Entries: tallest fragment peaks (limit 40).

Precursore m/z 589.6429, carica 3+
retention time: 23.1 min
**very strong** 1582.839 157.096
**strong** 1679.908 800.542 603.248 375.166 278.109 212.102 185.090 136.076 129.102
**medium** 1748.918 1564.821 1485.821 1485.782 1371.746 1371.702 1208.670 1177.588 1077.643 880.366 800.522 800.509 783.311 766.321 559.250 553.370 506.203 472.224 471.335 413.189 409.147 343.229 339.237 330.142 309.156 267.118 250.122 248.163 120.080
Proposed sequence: SPPNYMYNPIKTLKT
Confidence: 99%
Precursor mass error: -0.2 ppm
Share of listed intensity explained: 69%
Bond coverage: 8 of 14
Protein match: UDP-glucuronic acid decarboxylase 1 (UXS1, Q8NBZ7)
Position in protein: 164-178
Protein's organism: Homo sapiens
Fragment matches: {"y2": 248.163, "y7": 800.522, "y9": 1077.643, "y10": 1208.670, "y11": 1371.746, "y12": 1485.782, "y13": 1582.839, "y14": 1679.908, "b2": 185.090, "b5": 559.250, "y3-H2O": 343.229, "y13-H2O": 1564.821, "a2": 157.096, "internal PN": 212.102, "internal PPN": 309.156, "internal PIK": 339.237, "internal PNY": 375.166, "internal KTLK": 471.335, "internal PPNY": 472.224, "internal PNYM": 506.203, "internal PIKTL": 553.370, "internal PPNYMY": 766.321, "internal PNYMYN": 783.311, "imm. Y": 136.076}

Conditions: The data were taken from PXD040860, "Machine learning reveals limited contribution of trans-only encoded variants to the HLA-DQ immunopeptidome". Taxon: Homo sapiens. Recorded for this sample: run type: fraction series; strain: IHW09100; material: HLA-homozygous B lymphoblastoid cells; medium: RPMI with 15% fetal bovine serum and sodium pyruvate; extract: HLA-DQ-bound peptides (SPVL3 antibody affinity eluate); fraction: RP-HPLC fraction 21. No enzymatic digestion preceded the measurement of these peptides. Instrument used: TripleTOF 5600.